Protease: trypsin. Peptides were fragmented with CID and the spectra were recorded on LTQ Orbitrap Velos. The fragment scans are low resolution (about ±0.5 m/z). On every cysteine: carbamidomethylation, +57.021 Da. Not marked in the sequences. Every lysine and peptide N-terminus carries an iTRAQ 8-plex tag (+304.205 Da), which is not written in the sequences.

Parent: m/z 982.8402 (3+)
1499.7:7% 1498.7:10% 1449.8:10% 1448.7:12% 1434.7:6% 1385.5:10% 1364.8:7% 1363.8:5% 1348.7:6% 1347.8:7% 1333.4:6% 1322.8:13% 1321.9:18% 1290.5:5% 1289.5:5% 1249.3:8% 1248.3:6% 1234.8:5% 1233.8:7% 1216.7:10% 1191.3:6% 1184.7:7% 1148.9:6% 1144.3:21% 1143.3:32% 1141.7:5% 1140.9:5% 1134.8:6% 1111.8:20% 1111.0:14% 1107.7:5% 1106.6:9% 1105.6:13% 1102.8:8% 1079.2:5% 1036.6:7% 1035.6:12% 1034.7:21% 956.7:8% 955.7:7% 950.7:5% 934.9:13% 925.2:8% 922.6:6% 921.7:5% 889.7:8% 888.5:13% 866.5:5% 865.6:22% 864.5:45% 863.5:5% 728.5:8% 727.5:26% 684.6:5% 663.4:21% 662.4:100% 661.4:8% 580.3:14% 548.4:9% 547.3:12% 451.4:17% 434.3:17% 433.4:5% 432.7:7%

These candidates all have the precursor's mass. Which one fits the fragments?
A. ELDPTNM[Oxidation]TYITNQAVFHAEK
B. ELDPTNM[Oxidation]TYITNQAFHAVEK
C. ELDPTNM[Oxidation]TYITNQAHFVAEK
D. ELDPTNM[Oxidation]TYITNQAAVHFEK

D, that is, ELDPTNM[Oxidation]TYITNQAAVHFEK.

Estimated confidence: confident, 99%
Peak labels:
432.7	y(4)(2+)
434.3	b(1)
451.4	y(1)
547.3	b(2)
580.3	y(2)
662.4	b(3)
663.4	b(3)+i
727.5	y(3)
728.5	y(3)+i
864.5	y(4)
865.6	y(4)+i
921.7	b(13)(2+)
1034.7	y(6)
1035.6	y(6)+i
1105.6	y(7)
1106.6	y(7)+i
1111.0	b(17)(2+)
1143.3	y(17)(2+)
1216.7	y(8)-NH3
1233.8	y(8)
1234.8	y(8)+i
1347.8	y(9)
1348.7	y(9)+i
1385.5	b(9)
1448.7	y(10)
1449.8	y(10)+i
1498.7	b(10)
1499.7	b(10)+i